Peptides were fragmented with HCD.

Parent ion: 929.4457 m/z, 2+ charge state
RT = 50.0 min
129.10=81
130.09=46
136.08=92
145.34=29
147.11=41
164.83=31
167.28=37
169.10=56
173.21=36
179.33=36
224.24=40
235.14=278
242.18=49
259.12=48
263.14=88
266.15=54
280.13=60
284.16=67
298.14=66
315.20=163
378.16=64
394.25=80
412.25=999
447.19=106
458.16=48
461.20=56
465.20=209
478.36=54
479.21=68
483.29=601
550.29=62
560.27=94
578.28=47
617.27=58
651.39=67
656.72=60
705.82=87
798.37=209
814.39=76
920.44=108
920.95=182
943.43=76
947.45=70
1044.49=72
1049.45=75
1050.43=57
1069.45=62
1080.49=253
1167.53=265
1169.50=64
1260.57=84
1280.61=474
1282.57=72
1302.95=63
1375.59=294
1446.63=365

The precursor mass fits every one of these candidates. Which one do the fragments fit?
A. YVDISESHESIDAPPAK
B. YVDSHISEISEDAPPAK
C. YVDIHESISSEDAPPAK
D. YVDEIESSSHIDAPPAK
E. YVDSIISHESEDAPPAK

Answer: E
Matched b and y fragment ions: 12 for A, 13 for B, 12 for C, 10 for D and 17 for E.

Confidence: near certain, 99%
Peak annotations: y(4) at 412.25, y(5) at 483.29, y(12) at 1280.61, b(13) at 1446.63, b(12) at 1375.59, a(2) at 235.14, y(11) at 1167.53, y(10) at 1080.49, b(4) at 465.20, parent-H2O^2+i at 920.95, y(3) at 315.20, parent-H2O^2 at 920.44, b(4)-H2O at 447.19, b(5)-H2O at 560.27, imm(Y) at 136.08, b(2) at 263.14, b(11) at 1260.57, y(1)-H2O at 129.10, y(4)-H2O at 394.25, y(9) at 943.43, y(8) at 814.39, b(9) at 1044.49, b(3) at 378.16, a(5) at 550.29, int(AP) at 169.10, int(APP) at 266.15, b(5) at 578.28, y(1)-NH3 at 130.09, y(1) at 147.11